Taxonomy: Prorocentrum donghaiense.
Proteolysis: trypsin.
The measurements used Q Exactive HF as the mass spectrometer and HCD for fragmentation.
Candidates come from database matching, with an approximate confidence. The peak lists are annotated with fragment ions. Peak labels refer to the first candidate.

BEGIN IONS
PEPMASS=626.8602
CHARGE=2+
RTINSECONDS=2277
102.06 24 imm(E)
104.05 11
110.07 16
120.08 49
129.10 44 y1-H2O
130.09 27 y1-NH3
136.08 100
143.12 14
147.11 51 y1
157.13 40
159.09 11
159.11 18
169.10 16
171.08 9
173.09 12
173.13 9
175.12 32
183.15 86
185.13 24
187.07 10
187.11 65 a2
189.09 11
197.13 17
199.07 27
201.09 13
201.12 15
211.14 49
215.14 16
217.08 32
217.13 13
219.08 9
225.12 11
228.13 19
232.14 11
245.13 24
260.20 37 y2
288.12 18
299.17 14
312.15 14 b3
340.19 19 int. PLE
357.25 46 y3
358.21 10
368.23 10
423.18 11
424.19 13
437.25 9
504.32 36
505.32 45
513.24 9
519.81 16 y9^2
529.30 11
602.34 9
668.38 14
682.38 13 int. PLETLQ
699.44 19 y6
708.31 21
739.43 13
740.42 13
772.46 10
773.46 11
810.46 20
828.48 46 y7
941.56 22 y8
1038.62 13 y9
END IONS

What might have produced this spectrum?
{"DVPLETLQPLK": 0.99}

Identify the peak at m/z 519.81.
It is y9^2 at m/z 519.81: the last 9 residues (PLETLQPLK), charge 2+.

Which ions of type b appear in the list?
b3.

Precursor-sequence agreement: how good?
The error is -1.3 ppm, given a calculated m/z of 626.8610.